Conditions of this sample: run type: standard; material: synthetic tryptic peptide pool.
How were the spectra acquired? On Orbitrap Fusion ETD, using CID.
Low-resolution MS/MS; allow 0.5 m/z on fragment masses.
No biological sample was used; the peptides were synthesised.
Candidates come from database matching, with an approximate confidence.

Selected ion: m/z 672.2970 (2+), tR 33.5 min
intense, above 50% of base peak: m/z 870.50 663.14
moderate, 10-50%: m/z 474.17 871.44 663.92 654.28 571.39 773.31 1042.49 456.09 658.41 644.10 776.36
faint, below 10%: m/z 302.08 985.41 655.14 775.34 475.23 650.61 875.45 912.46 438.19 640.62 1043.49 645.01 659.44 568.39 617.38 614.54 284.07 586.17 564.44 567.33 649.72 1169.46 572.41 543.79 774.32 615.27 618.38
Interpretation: DGEGDPDSPLWR
Conf.: 0.99
Modified residues: none
Formula: C57H82N16O22
Theoretical neutral mass: 1342.5790 Da
Explained intensity: 68%
Cleavages seen: 6 of 11
Specificity: one end was not made by the enzyme
Order taken from the database: D1-E3, P6-D7, P9-W11
Fragment assignments:
284.07: b3-H2O
302.08: b3
456.09: b5-H2O
474.17: b5
475.23: b5 13C
571.39: y4
572.41: y4 13C
658.41: y5
659.44: y5 13C
663.14: precursor-H2O(2+)
773.31: b8
774.32: b8 13C
870.50: y7
871.44: y7 13C
985.41: y8
1042.49: y9
1043.49: y9 13C
1169.46: b11